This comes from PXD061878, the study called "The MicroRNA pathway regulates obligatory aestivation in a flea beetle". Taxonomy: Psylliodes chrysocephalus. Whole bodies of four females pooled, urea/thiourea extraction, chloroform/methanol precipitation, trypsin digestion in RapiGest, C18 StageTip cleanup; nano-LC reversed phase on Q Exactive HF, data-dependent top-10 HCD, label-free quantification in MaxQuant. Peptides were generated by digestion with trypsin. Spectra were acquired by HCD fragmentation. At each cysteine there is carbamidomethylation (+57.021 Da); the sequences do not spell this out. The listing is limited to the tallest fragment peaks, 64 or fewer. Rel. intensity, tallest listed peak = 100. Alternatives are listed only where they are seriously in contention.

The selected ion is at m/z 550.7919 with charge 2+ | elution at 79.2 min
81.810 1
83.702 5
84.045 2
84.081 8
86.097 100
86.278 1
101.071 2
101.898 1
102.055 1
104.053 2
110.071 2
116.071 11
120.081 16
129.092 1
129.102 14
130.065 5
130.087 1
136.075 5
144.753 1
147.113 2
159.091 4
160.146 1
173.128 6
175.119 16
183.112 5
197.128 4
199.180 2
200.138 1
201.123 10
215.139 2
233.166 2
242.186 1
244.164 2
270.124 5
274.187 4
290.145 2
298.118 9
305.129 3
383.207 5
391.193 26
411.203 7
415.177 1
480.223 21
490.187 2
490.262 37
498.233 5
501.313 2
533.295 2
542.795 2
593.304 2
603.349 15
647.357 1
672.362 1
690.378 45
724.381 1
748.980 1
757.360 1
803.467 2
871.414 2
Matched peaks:
m/z 175.12: y_1 +R
m/z 290.15: y_2 +D
m/z 391.19: y_3 +T
m/z 490.26: y_4 +V
m/z 603.35: y_5 +L
m/z 690.38: y_6 +S
m/z 803.47: y_7 +I
m/z 298.12: b_2 +[Gln->pyro-Glu]-QW
m/z 411.20: b_3 +I
m/z 498.23: b_4 +S
m/z 672.36: y_6-18
m/z 480.22: b_4-18
m/z 593.30: b_5-18
m/z 84.05: a_1
m/z 270.12: a_2
m/z 383.21: a_3
m/z 173.13: internal IS-28
m/z 183.11: internal IS-18
m/z 201.12: internal IS
m/z 86.10: immonium L/I
m/z 101.07: immonium Q
m/z 159.09: immonium W
Top hit: [Gln->pyro-Glu]-QWISLVTDR - firm
Precursor error: +2.8 ppm | Bonds covered: 7 of 8 | Protein: Uncharacterized protein (PSYICH_LOCUS5921, A0A9P0CRJ8) | Position in protein: 439-447 | Protein's organism: Psylliodes chrysocephalus | Neutral mass: 1099.569 Da | Order taken from the database: Q1-W2